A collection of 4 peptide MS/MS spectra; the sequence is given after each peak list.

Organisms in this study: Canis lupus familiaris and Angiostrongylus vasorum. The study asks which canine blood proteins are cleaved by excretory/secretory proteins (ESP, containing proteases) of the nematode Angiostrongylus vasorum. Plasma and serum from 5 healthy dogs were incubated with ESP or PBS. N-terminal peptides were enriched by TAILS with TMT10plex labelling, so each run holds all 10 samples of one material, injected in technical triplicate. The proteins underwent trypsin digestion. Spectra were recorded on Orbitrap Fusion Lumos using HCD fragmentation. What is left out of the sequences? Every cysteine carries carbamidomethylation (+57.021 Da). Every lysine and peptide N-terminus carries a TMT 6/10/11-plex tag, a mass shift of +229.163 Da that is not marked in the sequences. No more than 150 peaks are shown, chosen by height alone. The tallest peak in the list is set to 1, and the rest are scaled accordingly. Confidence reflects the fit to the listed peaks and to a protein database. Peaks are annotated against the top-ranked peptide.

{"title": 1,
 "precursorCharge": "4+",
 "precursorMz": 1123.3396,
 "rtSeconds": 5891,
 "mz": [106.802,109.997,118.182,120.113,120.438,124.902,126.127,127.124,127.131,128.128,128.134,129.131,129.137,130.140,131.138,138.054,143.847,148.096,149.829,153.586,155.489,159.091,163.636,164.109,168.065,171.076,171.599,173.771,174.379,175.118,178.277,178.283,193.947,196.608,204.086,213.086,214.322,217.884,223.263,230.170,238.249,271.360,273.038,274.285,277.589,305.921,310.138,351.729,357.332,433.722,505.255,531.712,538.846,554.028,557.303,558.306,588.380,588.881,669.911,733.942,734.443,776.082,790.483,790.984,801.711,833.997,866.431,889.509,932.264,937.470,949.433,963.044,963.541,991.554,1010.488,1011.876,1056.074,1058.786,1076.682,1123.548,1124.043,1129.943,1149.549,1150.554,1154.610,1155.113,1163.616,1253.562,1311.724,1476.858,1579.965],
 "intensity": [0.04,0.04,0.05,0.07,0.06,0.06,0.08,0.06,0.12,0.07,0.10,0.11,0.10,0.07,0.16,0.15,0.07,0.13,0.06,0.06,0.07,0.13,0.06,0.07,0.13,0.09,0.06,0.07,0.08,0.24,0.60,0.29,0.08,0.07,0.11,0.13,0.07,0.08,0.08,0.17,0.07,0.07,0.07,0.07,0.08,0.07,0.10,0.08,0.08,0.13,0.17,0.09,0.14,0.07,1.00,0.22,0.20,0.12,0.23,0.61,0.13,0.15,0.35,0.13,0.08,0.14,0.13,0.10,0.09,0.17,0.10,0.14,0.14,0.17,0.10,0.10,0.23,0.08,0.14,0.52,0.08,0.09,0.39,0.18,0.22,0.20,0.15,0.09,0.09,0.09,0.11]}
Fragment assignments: y1 175.118, y5 557.303, y8 866.431, y8++ 433.722, y9 937.470, y11 1149.549, b5 1076.682, b5++ 538.846, b6++ 588.380, b7++ 669.911, b8++ 733.942, b9 1579.965, b9++ 790.483, b10++ 833.997, b12++ 963.044, b13++ 991.554, b14++ 1056.074, b16++ 1163.616, b11-H2O++ 889.509, b16-H2O++ 1154.610, internal PD 213.086, internal PPD 310.138, intact tag 230.170, tag reporter 126.127, tag reporter 127.124, tag reporter 127.131, tag reporter 128.128, tag reporter 128.134, tag reporter 129.131, tag reporter 129.137, tag reporter 130.140, tag reporter 131.138, y5 isotope 558.306, b6++ isotope 588.881, b8++ isotope 734.443, b9++ isotope 790.984, b12++ isotope 963.541, y11 isotope 1150.554, b16-H2O++ isotope 1155.113
Top hit: KYIVNVYQISEEGEQSLILSTSQTTAPDAPPDPAVDR
Estimated confidence: 90%
Elemental formula: C192[13C]8H319N47[15N]2O67; Source protein: Fibronectin (FN1, Q28275); Position in protein: 749-785; Neutral mass: 4489.329 Da

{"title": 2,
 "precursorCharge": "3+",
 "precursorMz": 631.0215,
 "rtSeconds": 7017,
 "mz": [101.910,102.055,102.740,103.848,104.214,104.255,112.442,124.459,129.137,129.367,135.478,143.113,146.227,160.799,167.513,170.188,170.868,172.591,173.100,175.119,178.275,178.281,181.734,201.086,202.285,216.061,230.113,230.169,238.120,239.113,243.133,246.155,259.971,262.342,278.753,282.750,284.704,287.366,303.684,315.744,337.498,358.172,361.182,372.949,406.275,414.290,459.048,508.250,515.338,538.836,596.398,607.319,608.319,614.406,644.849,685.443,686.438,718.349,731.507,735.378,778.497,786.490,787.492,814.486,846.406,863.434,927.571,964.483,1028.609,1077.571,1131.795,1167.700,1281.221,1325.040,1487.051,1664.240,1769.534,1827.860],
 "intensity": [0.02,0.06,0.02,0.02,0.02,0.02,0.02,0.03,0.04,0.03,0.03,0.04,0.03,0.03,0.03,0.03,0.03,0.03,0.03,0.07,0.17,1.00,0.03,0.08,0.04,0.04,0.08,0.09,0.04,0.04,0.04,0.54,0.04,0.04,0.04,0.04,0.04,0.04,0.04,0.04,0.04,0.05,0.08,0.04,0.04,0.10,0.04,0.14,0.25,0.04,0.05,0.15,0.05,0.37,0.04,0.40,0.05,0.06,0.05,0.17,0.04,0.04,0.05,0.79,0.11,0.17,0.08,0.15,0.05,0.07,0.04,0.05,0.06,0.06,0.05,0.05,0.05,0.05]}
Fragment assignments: y1 175.119, y2 246.155, y3 361.182, y4 508.250, y5 607.319, y6 735.378, y7 863.434, y8 964.483, y9 1077.571, b2 414.290, b3 515.338, b4 614.406, b5 685.443, b6 814.486, b7 927.571, b8 1028.609, y6-NH3 718.349, y7-NH3 846.406, b4-H2O 596.398, a6 786.490, internal AE 201.086, internal TQ 230.113, internal EL 243.133, internal TQQ 358.172, E immonium 102.055, intact tag 230.169, tag reporter 129.137, y5 isotope 608.319
Top hit: ALTVAELTQQVFDAR
Estimated confidence: 99%
Elemental formula: C81[13C]4H140N21[15N]O26; Source protein: Tubulin beta chain (TUBB1, A0A8C0T7N2); Position in protein: 283-297; Neutral mass: 1890.043 Da

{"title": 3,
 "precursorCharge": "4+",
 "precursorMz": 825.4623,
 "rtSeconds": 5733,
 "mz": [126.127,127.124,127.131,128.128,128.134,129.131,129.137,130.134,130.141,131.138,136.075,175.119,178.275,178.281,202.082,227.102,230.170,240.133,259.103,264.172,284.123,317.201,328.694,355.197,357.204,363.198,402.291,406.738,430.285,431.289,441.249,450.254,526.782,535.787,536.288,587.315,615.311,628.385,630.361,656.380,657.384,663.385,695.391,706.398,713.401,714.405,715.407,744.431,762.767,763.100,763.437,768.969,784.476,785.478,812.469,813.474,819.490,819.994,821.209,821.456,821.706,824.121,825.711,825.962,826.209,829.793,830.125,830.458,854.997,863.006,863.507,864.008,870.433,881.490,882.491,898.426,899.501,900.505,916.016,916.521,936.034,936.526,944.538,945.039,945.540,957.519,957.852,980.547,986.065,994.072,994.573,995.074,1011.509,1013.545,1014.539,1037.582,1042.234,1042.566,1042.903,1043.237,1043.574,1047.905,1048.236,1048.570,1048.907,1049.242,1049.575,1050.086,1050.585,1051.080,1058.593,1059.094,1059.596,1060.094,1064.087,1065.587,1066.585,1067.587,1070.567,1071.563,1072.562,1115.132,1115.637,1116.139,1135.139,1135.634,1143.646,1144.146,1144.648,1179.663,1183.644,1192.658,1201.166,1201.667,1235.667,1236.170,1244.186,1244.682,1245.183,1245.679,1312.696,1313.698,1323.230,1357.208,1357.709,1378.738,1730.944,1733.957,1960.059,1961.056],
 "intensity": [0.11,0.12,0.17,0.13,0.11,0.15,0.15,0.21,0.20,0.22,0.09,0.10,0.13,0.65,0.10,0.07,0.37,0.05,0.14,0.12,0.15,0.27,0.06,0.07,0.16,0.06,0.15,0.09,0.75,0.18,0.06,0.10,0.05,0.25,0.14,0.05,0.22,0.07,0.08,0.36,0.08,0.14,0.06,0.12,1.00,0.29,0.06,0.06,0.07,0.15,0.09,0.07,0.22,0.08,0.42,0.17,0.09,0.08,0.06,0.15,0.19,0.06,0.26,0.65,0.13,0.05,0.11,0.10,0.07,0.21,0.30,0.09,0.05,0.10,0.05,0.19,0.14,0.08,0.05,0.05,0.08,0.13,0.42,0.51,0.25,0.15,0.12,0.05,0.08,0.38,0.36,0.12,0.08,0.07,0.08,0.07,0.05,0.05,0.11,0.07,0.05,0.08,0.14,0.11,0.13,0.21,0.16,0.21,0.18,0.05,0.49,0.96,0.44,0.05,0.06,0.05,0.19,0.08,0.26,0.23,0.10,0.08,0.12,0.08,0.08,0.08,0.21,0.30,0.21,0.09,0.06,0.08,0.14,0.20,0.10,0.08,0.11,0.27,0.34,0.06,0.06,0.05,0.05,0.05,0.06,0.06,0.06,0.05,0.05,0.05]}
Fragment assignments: y1 175.119, y3 363.198, y7 1066.585, y8 1179.663, y9++ 768.969, y10++ 819.490, y11++ 863.006, y12++ 944.538, y13++ 994.072, y14++ 1058.593, y15++ 1115.132, y16++ 1143.646, y16+++ 762.767, y18++ 1244.186, y18+++ 829.793, b1 317.201, b2 430.285, b4 656.380, b5 713.401, b6 812.469, b7 899.501, b8 1013.545, b9 1070.567, b10 1183.644, b11 1312.696, b23+++ 1042.234, y16-NH3++ 1135.139, y18-NH3++ 1235.667, b5-H2O 695.391, b7-H2O 881.490, a2 402.291, a4 628.385, a6 784.476, a9 1042.566, prec-NH3++++ 821.209, internal SN 202.082, internal PE 227.102, internal SNG 259.103, internal PEG 284.123, Y immonium 136.075, intact tag 230.170, tag reporter 126.127, tag reporter 127.124, tag reporter 127.131, tag reporter 128.128, tag reporter 128.134, tag reporter 129.131, tag reporter 129.137, tag reporter 130.134, tag reporter 130.141, tag reporter 131.138, b2 isotope 431.289, b4 isotope 657.384, b5 isotope 714.405, b5 2nd isotope 715.407, y16+++ isotope 763.100, y16+++ 2nd isotope 763.437, a6 isotope 785.478, b6 isotope 813.474, y10++ isotope 819.994, prec-NH3++++ isotope 821.456, prec-NH3++++ 2nd isotope 821.706, y18+++ isotope 830.125, y18+++ 2nd isotope 830.458, y11++ isotope 863.507, y11++ 2nd isotope 864.008, b7-H2O isotope 882.491, b7 isotope 900.505, y12++ isotope 945.039, y12++ 2nd isotope 945.540, y13++ isotope 994.573, y13++ 2nd isotope 995.074, b8 isotope 1014.539, a9 isotope 1043.574, y14++ isotope 1059.094, y14++ 2nd isotope 1059.596, y14++ 3rd isotope 1060.094, y7 isotope 1067.587, b9 isotope 1071.563, b9 2nd isotope 1072.562, y15++ isotope 1115.637, y15++ 2nd isotope 1116.139, y16-NH3++ isotope 1135.634, y16++ isotope 1144.146, y16++ 2nd isotope 1144.648, y18-NH3++ isotope 1236.170, y18++ isotope 1244.682, y18++ 2nd isotope 1245.183, y18++ 3rd isotope 1245.679, b11 isotope 1313.698
Top hit: SLPEGVSNGIEVYSTKISCKVTSR
Estimated confidence: 99%
Elemental formula: C135[13C]12H247N34[15N]3O45S; Source protein: Inter-alpha-trypsin inhibitor heavy chain H3 (ITIH3, A0A8P0SJ97); Position in protein: 34-57; Neutral mass: 3297.820 Da

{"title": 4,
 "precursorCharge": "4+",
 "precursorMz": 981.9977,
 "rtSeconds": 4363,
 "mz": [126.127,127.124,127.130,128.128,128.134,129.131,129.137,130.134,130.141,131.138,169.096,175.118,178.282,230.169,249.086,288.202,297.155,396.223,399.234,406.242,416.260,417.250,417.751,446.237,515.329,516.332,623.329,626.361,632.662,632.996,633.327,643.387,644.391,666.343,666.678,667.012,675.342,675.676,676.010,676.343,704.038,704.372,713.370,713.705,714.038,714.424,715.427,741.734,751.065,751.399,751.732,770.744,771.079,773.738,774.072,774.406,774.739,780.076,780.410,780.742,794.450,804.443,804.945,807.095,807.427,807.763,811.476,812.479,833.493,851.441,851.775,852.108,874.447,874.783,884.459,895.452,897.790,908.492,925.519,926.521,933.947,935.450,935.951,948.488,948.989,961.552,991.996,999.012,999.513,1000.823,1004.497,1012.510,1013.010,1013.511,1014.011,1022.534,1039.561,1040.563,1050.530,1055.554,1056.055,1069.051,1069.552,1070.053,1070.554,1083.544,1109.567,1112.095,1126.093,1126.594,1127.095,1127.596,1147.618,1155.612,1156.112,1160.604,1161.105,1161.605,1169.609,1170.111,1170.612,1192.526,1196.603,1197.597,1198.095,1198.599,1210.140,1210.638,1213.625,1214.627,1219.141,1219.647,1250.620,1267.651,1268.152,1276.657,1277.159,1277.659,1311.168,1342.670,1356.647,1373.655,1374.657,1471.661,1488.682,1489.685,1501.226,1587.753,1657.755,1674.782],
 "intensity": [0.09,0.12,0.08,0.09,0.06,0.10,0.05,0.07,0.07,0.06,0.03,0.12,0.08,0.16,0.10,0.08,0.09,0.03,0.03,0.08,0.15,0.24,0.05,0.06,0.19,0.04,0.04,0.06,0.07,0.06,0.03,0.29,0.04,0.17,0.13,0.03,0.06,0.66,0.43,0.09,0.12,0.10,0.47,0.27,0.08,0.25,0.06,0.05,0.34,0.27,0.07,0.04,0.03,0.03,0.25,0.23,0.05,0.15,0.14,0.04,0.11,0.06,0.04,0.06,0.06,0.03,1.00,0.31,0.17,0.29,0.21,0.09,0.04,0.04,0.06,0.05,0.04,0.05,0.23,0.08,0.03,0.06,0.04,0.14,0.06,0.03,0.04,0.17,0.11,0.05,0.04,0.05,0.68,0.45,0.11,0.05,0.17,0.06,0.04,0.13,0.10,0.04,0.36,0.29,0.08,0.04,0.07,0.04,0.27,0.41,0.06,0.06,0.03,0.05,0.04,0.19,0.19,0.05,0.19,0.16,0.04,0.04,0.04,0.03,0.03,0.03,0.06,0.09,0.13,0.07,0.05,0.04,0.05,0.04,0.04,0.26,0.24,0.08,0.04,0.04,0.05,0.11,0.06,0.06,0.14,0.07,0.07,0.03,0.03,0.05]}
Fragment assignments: y1 175.118, y2 288.202, y3 416.260, y4 515.329, y5 643.387, y6 714.424, y7 811.476, y7++ 406.242, y8 925.519, y9 1039.561, y10 1126.594, y11 1213.625, y12 1373.655, y13 1488.682, y14 1587.753, y15 1674.782, b3 833.493, b3++ 417.250, b4 961.552, b6 1250.620, b7++ 804.443, b8++ 884.459, b9++ 948.488, b9+++ 632.662, b10++ 1013.010, b10+++ 675.676, b11++ 1069.552, b11+++ 713.370, b12++ 1126.093, b12+++ 751.065, b13++ 1169.609, b13+++ 780.076, b14++ 1219.141, b15++ 1276.657, b15+++ 851.441, b19+++ 1000.823, y3-NH3 399.234, y5-NH3 626.361, y7-NH3 794.450, y8-NH3 908.492, y9-NH3 1022.534, y10-NH3 1109.567, y11-NH3 1196.603, y13-NH3 1471.661, y15-NH3 1657.755, b10-NH3++ 1004.497, b13-H2O++ 1160.604, b14-H2O++ 1210.140, b15-H2O++ 1267.651, internal PA 169.096, internal PAQ 297.155, internal PAQV 396.223, intact tag 230.169, tag reporter 126.127, tag reporter 127.124, tag reporter 127.130, tag reporter 128.128, tag reporter 128.134, tag reporter 129.131, tag reporter 129.137, tag reporter 130.134, tag reporter 130.141, tag reporter 131.138, b3++ isotope 417.751, y4 isotope 516.332, b9+++ isotope 632.996, b9+++ 2nd isotope 633.327, y5 isotope 644.391, b10+++ isotope 676.010, b10+++ 2nd isotope 676.343, b11+++ isotope 713.705, b11+++ 2nd isotope 714.038, y6 isotope 715.427, b12+++ isotope 751.399, b12+++ 2nd isotope 751.732, b13+++ isotope 780.410, b13+++ 2nd isotope 780.742, b7++ isotope 804.945, y7 isotope 812.479, b15+++ isotope 851.775, b15+++ 2nd isotope 852.108, y8 isotope 926.521, b9++ isotope 948.989, b10++ isotope 1013.511, b10++ 2nd isotope 1014.011, y9 isotope 1040.563, b11++ isotope 1070.053, b11++ 2nd isotope 1070.554, y10 isotope 1127.596, b13-H2O++ isotope 1161.105, b13-H2O++ 2nd isotope 1161.605, b13++ isotope 1170.111, b13++ 2nd isotope 1170.612, y11-NH3 isotope 1197.597, y11-NH3 2nd isotope 1198.599, b14-H2O++ isotope 1210.638, y11 isotope 1214.627, b14++ isotope 1219.647, b15-H2O++ isotope 1268.152, b15++ isotope 1277.159, b15++ 2nd isotope 1277.659, y12 isotope 1374.657, y13 isotope 1489.685
Top hit: MKDQCEKCQEILSVDCSSNNPAQVQLR
Estimated confidence: 99%
Elemental formula: C153[13C]12H277N44[15N]3O54S4; Source protein: Clusterin (CLU, P25473); Position in protein: 294-320; Neutral mass: 3923.962 Da